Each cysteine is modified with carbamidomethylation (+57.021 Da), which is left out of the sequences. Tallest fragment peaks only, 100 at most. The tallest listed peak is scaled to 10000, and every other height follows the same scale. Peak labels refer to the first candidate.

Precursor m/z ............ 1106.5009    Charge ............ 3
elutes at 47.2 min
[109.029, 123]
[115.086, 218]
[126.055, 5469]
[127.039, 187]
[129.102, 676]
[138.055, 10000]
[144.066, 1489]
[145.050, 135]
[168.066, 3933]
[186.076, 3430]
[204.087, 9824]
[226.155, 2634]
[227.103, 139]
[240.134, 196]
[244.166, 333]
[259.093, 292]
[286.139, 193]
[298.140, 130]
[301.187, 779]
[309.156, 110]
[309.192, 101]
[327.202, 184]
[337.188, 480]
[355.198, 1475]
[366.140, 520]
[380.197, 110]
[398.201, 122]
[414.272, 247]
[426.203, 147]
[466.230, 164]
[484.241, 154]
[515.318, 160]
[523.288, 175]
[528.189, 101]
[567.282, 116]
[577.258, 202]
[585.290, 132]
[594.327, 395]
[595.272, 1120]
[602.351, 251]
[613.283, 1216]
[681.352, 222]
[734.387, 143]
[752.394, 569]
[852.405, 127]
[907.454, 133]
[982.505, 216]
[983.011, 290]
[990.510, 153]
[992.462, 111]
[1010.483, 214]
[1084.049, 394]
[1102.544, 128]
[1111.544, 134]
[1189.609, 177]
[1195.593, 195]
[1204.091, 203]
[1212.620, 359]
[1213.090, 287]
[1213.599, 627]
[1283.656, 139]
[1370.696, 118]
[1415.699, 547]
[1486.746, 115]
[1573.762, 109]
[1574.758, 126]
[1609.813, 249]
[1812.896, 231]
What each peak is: 138.055: oxonium HexNAc fragment, 204.087: oxonium HexNAc, 168.066: oxonium HexNAc-2H2O, 186.076: oxonium HexNAc-H2O, 226.155: y2-18, 144.066: oxonium HexNAc fragment, 355.198: internal EPK, 613.283: b5, 595.272: b5-18, 301.187: y3, 129.102: y1-18, 1213.599: Y1^2+ M+1, 366.140: oxonium HexHexNAc, 337.188: internal EPK-18, 594.327: internal PKEPAA, 1212.620: y12, 244.166: y2, 259.093: b2, 983.011: y20^2+ M+1, 1213.090: Y1^2+, 602.351: y6, 1609.813: y17, 414.272: y4, 982.505: y20^2+, 1010.483: b10, 240.134: internal PAA, 1195.593: y12-17, 523.288: internal PKEPA, 466.230: b4-18, 515.318: y5, 484.241: b4, 1283.656: y13, 227.103: internal EP, 1111.544: Y0^2+, 585.290: a5, 298.140: b5-18^2+, 852.405: b8, 398.201: internal PAASA, 1370.696: y14, 992.462: b10-18, 528.189: oxonium Hex2HexNAc
Potential peptides:
1) EEPKEPAASAPEAQAN[+1095.3966]STLGPK (prob. 90%)
Precursor error: -0.6 ppm; Share of listed intensity explained: 81%; Backbone bonds with an ion: 11 of 21; Protein: Protein disulfide-isomerase A2 (Pdia2, D3Z6P0); Protein positions: 503-524; Measured neutral mass: 3316.481 Da

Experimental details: This sample is of Mus musculus origin. The sample: material: pancreas. Digestion protease: trypsin. Recorded on LTQ Orbitrap Velos.